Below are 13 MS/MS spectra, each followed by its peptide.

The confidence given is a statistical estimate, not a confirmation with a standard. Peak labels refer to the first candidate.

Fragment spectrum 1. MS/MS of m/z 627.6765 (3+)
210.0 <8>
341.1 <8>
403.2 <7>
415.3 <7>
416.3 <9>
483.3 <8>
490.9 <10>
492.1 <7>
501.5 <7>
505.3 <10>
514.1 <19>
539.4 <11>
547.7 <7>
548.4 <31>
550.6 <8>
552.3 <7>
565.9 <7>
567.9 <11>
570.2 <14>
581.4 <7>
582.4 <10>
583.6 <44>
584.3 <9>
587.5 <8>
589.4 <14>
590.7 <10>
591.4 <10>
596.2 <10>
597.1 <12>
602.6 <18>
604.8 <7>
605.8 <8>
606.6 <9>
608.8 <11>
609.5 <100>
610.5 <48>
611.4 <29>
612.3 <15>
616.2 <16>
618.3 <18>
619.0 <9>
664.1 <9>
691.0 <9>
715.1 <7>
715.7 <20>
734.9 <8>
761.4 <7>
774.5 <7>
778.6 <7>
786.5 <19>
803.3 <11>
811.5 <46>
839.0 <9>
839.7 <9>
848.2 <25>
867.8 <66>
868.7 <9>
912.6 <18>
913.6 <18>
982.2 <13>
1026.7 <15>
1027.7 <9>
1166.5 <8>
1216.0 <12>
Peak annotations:
y4	501.5
y5 +T	602.6
y6 +L	715.7
y7 +A	786.5
y13^2	774.5
y14^2 +F	848.2
b5	591.4
b9^2	548.4
b10 +A	1166.5
b10^2	583.6
b12^2 +LT	691.0
b14^2 +QL	811.5
b15^2 +L	867.8
b9-H2O^2	539.4
Putative peptide: SVFQENYNLALTQLLK, probability 90%
Mods: none | Explained intensity: 33% | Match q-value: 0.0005

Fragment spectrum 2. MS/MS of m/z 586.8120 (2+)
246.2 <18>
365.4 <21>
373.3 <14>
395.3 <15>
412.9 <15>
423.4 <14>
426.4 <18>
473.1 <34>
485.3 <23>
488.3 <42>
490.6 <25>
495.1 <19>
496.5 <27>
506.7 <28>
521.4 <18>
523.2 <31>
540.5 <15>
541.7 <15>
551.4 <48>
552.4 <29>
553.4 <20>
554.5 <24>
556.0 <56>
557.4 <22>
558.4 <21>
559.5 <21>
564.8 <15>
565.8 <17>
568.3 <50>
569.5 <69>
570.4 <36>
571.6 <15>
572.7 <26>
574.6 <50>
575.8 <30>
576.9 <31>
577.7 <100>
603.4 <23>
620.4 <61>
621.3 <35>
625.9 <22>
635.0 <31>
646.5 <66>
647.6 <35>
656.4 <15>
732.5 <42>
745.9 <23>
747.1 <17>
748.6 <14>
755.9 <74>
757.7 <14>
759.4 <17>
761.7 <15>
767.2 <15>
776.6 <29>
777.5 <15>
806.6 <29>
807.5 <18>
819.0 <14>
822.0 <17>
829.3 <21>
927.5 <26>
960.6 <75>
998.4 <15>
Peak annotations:
y2 +AR	246.2
y5 +EEV	603.4
y6 +E	732.5
y8 +DL	960.6
b8	927.5
b4-H2O or y7^2	423.4
precursor-H2O^2	577.7
Putative peptide: VLDLEEEVAR, probability 99%
Mods: none | Explained intensity: 16% | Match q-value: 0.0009

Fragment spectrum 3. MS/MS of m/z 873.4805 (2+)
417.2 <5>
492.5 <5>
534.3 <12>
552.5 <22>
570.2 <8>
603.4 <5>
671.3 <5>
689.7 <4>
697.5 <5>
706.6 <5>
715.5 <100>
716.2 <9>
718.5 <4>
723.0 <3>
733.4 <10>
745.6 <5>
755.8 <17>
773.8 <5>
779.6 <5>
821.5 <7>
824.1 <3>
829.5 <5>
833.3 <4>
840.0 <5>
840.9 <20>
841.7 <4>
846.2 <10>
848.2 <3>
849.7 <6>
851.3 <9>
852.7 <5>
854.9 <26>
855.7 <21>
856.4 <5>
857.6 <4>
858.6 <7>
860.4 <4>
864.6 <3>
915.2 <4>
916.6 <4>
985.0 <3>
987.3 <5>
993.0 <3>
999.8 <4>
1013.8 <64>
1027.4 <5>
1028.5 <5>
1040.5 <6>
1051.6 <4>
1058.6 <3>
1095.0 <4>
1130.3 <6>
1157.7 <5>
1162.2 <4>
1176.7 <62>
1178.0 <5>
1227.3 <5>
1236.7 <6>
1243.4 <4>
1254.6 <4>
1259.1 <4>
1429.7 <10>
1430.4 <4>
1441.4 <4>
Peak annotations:
y4	492.5
y8	916.6
y9 +P	1013.8
y10 +Y	1176.7
y13 +PGV	1429.7
y13^2	715.5
b7	570.2
b8 +Y	733.4
b11 +PPI	1040.5
b13 +TI	1254.6
b7-H2O	552.5
b13-H2O	1236.7
Putative peptide: GTGTPGVYPPITIFLGR, probability 90%
Mods: none | Explained intensity: 49% | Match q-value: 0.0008

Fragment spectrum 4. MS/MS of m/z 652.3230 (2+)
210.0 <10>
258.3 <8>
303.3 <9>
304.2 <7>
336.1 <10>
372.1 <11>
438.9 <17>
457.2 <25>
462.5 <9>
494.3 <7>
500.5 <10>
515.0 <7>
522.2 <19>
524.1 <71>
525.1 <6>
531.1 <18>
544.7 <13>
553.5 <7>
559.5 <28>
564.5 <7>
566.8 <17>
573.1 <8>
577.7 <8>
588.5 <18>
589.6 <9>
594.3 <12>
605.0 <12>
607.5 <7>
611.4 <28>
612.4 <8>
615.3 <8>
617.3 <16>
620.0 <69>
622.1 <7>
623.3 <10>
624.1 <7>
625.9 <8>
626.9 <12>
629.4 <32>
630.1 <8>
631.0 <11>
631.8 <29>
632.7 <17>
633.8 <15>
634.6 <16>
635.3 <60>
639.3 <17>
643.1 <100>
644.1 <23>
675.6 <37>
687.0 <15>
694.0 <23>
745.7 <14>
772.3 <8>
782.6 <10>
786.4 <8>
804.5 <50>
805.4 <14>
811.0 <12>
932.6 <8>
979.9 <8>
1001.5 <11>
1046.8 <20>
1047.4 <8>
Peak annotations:
y3 +AGR	303.3
y6 +GVE	588.5
y7 +S	675.6
y8 +E	804.5
y9 +K	932.6
y11 +GG	1046.8
y11^2	524.1
b2 +AW	258.3
b4 +GG	372.1
b5 +K	500.5
b6 +E	629.4
b10	1001.5
y8-H2O	786.4
y11-H2O^2	515.0
b6-H2O	611.4
precursor-H2O^2	643.1
y6 isotope	589.6
y8 isotope	805.4
Putative peptide: AWGGKESGVEAGR, probability 99%
Mods: none | Explained intensity: 40% | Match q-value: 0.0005

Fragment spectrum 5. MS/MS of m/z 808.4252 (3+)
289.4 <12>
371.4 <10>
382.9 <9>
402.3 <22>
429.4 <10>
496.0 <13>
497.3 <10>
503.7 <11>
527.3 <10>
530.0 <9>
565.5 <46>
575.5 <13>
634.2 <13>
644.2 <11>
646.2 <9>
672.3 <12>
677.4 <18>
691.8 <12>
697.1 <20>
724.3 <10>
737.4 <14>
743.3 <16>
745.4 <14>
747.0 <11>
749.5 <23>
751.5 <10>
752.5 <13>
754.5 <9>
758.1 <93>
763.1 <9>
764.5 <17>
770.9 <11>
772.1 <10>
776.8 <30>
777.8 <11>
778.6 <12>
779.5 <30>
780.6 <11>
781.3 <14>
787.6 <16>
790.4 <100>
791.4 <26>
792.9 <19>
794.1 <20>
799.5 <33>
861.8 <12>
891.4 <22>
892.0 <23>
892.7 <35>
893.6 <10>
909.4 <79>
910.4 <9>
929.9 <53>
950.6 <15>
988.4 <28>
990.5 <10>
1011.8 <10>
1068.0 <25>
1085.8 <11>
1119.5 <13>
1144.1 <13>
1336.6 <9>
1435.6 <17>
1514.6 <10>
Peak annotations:
y3 +INR	402.3
y4 +Y	565.5
y7 +YM[+15.9949]L	988.4
y12	1514.6
y12^2	758.1
b8	909.4
b10 +PL	1119.5
b12 +C[+57.0215]G	1336.6
b13 +V	1435.6
b14^2 +Y	799.5
b16^2 +M[+15.9949]L	929.9
b17^2 +Y	1011.8
b18^2 +I	1068.0
b8-H2O	891.4
b8 isotope	910.4
Putative peptide: VLNNNQLLPLC[+57.0215]GVYM[+15.9949]LYINR, probability 90%
Mods: carbamidomethylation on C11 and oxidation on M15 | Explained intensity: 37% | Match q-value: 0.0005

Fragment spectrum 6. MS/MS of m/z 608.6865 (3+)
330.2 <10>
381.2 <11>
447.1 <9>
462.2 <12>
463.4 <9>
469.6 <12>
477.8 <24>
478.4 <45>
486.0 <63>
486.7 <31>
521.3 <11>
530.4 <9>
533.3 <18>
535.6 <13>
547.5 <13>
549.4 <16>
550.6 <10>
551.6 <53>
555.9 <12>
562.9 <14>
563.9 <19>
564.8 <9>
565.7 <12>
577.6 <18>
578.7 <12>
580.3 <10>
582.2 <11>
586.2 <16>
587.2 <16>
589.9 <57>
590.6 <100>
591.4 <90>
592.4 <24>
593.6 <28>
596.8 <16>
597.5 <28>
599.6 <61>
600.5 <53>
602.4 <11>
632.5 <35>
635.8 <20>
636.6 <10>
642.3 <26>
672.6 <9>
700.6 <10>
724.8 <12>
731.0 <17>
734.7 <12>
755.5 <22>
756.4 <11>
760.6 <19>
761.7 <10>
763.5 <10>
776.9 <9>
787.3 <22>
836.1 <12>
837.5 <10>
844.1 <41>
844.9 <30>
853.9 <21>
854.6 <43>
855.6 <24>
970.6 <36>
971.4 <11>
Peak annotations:
y4	462.2
y6 +VA	632.5
y7 +K	760.6
y9 +PI	970.6
y9^2	486.0
y10^2 +V	535.6
y14^2	787.3
y15^2 +N	844.1
b5	642.3
b6 +L	755.5
b7 +V	854.6
b7-NH3	837.5
y5 or b9^2	533.3
b6 isotope	756.4
y7 isotope	761.7
b7 isotope	855.6
Putative peptide: HNNYILVPIKVATSVR, probability 99%
Mods: none | Explained intensity: 28% | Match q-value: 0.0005

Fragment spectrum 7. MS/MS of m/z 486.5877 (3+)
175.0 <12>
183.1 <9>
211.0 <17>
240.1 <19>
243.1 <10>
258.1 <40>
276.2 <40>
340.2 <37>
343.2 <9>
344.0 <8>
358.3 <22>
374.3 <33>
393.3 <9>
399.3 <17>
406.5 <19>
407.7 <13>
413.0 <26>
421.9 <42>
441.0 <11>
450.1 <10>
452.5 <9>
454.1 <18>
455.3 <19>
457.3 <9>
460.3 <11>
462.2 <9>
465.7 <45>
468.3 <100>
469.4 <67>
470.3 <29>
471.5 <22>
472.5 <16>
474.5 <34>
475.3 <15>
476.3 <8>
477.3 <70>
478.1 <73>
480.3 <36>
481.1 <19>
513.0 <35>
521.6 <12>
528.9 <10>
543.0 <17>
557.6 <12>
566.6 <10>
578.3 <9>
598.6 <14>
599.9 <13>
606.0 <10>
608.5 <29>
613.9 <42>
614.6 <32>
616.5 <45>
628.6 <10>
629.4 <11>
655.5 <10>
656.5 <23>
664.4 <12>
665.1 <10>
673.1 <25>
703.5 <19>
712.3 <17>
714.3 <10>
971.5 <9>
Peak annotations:
y1 +R	175.0
y3 +QA	374.3
y5 +EI	616.5
y7^2 +WQ	465.7
y9^2 +RE	608.5
y10^2 +E	673.1
b2 +IE	243.1
b3 +R	399.3
b5 +EW	714.3
b6^2 +Q	421.9
b7 +E	971.5
b8^2 +I	543.0
b7-H2O^2	477.3
Putative peptide: IEREWQEIQAR, probability 99%
Mods: none | Explained intensity: 25% | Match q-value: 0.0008

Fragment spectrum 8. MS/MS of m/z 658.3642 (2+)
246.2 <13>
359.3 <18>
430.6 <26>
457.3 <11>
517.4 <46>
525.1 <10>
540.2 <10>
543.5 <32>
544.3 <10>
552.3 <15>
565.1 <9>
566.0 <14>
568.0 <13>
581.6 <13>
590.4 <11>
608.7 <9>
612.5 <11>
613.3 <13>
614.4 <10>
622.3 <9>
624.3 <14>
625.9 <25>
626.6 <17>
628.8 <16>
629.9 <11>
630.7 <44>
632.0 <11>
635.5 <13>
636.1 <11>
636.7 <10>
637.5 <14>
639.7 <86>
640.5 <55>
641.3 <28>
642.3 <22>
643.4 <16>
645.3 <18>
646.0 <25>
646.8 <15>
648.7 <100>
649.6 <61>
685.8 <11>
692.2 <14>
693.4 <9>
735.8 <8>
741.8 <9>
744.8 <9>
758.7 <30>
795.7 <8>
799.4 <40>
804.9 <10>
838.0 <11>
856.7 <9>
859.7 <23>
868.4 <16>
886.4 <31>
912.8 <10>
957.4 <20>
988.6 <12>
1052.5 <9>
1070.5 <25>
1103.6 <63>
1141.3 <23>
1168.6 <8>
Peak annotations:
y2 +AR	246.2
y3 +L	359.3
y5 +SA	517.4
y6 +I	630.7
y7 +Q	758.7
y8 +T	859.7
y9 +E	988.6
y10 +D	1103.6
y10^2	552.3
b4	457.3
b7 +TQI	799.4
b8 +S	886.4
b9 +A	957.4
b10 +L	1070.5
y6-H2O	612.5
y10-H2O^2	543.5
b5-H2O	540.2
b10-H2O	1052.5
y8^2 or y4	430.6
Putative peptide: LVDETQISALAR, probability 99%
Mods: none | Explained intensity: 36% | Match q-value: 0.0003

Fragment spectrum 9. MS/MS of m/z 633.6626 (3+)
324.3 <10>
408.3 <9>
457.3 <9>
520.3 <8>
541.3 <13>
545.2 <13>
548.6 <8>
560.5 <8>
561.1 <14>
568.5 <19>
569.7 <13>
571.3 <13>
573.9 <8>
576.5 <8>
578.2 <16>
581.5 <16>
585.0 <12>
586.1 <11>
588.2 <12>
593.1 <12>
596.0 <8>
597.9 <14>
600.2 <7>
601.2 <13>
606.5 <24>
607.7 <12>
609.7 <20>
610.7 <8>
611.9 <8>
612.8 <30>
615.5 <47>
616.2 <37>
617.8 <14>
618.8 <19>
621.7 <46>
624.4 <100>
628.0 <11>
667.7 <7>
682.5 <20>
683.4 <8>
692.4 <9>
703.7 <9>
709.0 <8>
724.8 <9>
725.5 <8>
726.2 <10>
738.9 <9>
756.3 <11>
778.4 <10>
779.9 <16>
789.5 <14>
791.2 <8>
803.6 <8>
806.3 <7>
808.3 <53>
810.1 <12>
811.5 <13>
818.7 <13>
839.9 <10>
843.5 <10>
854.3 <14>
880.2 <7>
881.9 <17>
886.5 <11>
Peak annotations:
y6	682.5
y16^2	779.9
y16^3	520.3
y17^2 +G	808.3
b6	541.3
b13^2	609.7
y12-H2O^2	621.7
b3-H2O	324.3
y18^2 or y8	881.9
precursor-H2O^3	628.0
y6 isotope	683.4
Putative peptide: HFGAAGVPGSHAKPHVSSR, probability 98%
Mods: none | Explained intensity: 23% | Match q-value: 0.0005

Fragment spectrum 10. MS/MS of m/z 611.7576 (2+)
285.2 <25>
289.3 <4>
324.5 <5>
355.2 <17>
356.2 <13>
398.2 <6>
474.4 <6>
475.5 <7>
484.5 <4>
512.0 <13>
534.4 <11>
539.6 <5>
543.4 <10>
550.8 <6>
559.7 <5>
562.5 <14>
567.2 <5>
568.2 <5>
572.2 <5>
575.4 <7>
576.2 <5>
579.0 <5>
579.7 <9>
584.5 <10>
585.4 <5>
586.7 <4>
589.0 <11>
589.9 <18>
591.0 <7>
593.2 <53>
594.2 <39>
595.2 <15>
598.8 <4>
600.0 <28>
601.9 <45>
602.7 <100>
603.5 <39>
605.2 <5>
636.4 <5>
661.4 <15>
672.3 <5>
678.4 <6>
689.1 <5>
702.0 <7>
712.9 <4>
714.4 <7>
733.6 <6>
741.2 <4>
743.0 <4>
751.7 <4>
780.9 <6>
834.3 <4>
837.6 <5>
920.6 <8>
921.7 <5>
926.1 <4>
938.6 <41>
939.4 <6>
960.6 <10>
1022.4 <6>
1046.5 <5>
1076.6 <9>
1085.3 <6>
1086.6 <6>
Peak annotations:
y2 +NR	289.3
y4 +IC[+57.0215]	562.5
y7 +TC[+57.0215]D	938.6
y8^2 +F	543.4
b2 +HF	285.2
b5 +TC[+57.0215]D	661.4
y7-H2O	920.6
y8-H2O^2	534.4
precursor-H2O^2	602.7
y7-H2O isotope	921.7
y7 isotope	939.4
Putative peptide: HFTC[+57.0215]DIC[+57.0215]NR, probability 98%
Mods: carbamidomethylation on C4 and carbamidomethylation on C7 | Explained intensity: 31% | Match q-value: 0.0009

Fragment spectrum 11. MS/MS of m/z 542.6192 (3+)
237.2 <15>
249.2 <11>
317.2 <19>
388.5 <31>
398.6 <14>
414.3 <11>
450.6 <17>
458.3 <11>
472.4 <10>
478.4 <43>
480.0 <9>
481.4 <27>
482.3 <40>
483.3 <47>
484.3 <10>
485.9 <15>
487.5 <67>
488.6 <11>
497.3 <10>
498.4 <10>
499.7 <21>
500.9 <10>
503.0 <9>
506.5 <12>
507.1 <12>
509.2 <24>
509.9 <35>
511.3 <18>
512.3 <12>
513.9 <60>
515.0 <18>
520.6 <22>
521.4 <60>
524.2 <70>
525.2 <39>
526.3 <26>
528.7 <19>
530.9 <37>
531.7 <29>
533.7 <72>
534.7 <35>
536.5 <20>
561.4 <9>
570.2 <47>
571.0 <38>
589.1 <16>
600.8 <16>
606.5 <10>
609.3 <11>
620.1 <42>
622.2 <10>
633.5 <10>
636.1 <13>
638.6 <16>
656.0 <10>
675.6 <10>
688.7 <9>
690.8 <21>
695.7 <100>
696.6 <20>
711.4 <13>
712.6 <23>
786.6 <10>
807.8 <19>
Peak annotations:
y4	388.5
y5 +V	487.5
y8 +DAI	786.6
y11^2 +M[+15.9949]DK	589.1
y12^2 +V	638.6
y13^2 +N	695.7
y14^3 +H	509.9
b2 +VH	237.2
b6	712.6
b8^2 +KD	478.4
b9^2 +A	513.9
b11^2 +IV	620.1
y5 isotope	488.6
Putative peptide: VHNVM[+15.9949]DKDAIVAAAR, probability 99%
Mods: oxidation on M5 | Explained intensity: 30% | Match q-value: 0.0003

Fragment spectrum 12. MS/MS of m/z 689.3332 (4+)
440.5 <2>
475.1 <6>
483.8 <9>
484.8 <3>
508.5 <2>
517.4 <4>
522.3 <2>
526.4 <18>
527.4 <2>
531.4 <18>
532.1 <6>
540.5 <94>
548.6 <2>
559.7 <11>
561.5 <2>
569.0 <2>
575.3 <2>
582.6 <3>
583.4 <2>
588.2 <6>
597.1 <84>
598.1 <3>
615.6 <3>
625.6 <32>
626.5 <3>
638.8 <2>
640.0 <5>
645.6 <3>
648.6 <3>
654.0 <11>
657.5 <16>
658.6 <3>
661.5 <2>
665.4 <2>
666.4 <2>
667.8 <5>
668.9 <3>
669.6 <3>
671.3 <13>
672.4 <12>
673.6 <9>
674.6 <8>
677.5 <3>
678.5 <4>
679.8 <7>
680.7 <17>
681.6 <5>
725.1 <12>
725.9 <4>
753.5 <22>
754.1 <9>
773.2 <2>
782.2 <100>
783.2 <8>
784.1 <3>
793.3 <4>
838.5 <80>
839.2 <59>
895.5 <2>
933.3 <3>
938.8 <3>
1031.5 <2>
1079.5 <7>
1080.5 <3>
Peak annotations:
y10	1031.5
y15^2	725.1
y16^2 +G	753.5
y17^2 +G	782.2
y18^2 +I	838.5
b10	1079.5
b10^2	540.5
b12^2 +IG	625.6
b13^2 +G	654.0
b9^2 or y15^3	483.8
y11^2 or y18^3	559.7
b11^2 or y19^3	597.1
b10 isotope	1080.5
Putative peptide: GTHEHGLM[+15.9949]SIIGGGDSASAAELSGEAKR, probability 90%
Mods: oxidation on M8 | Explained intensity: 60% | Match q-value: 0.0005

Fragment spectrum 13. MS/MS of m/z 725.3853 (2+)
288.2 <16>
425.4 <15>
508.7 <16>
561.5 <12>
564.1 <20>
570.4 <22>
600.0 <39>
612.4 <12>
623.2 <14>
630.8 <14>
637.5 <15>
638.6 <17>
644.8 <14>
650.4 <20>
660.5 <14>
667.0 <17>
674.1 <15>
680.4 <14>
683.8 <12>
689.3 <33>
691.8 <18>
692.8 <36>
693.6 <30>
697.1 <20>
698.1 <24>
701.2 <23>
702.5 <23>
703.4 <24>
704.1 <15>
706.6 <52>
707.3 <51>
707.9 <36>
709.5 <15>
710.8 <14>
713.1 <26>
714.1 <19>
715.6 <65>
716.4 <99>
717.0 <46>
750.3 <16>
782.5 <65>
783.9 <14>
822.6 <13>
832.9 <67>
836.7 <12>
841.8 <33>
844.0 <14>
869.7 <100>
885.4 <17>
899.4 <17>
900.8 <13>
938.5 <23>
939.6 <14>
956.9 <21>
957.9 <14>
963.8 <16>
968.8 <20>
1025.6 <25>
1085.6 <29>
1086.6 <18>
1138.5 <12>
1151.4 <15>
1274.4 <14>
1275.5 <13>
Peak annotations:
y3 +LHR	425.4
y6 +PLF	782.5
y7 +S	869.7
y8 +V	968.8
y10^2 +NG	570.4
b10	1138.5
b6-H2O	650.4
y9 or b9	1025.6
precursor-H2O^2	716.4
Putative peptide: YFNGVSPLFLHR, probability 99%
Mods: none | Explained intensity: 24% | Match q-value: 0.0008

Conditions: The sample under study is from Trypanosoma brucei. The study characterises the Trypanosoma brucei ER-associated mRNA-binding protein ERBP1. Proteins co-purifying with TAP-tagged ERBP1 from bloodstream-form cells were identified by LC-MS in three independent experiments, with TAP-GFP cell lines as control. Experimental condition: material: bloodstream-form cells, affinity-purified protein complexes; extract: tandem affinity purification eluate. Protease: trypsin. How were the spectra acquired? On LTQ Orbitrap, using CID. Fragment tolerance: 0.5 m/z.